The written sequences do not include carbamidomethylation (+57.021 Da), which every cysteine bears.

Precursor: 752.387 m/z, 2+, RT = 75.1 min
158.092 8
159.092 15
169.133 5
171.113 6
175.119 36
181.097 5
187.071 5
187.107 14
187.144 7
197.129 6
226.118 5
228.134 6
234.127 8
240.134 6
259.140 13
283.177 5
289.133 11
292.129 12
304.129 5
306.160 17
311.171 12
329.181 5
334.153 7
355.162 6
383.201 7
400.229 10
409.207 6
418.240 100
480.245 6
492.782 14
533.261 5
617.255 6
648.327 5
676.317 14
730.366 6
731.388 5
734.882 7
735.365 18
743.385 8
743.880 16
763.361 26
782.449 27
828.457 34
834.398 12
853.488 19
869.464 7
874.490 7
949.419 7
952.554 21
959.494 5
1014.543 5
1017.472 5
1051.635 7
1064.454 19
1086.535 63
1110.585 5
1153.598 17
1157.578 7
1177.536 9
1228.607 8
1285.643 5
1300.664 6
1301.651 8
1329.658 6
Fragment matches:
158.092: y1-NH3
159.092: imm W
169.133: int(PV-CO)
175.119: y1
187.071: int(GE)
197.129: int(PV)
259.140: y2-NH3
306.160: a2
334.153: b2
383.201: int(ERP)
400.229: y4-H2O
418.240: y4
492.782: y9++
533.261: y5
648.327: a5
676.317: b5
743.385: parent-H2O++
743.880: parent-NH3++
828.457: y8
1086.535: b9
1153.598: y11-NH3
1157.578: b10
1228.607: b11
1300.664: y12-NH3
1329.658: b12
Putative peptide: WFGERPVVDAATR
Conf.: 0.99
PTMs: none; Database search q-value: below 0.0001; Protein match: Shikimate dehydrogenase (NADP(+)) (aroE, Q5LLN1); Location: 260-272; Observed mass: 1502.759 Da
Probably mixed in: LGGTIDDAPGEAFDK (2+, m/z 753.36): b2 171.113, b3 228.134, b4 329.181, y3 409.207, y4 480.245, y7 763.361, y8 834.398, y9 949.419, y10 1064.454, y11 1177.536

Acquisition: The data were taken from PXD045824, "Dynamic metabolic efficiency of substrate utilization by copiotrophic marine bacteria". Species listed for the study: Alteromonas macleodii and Ruegeria pomeroyi DSS-3. The enzyme used for digestion was trypsin. What were the spectra measured on? Orbitrap Fusion.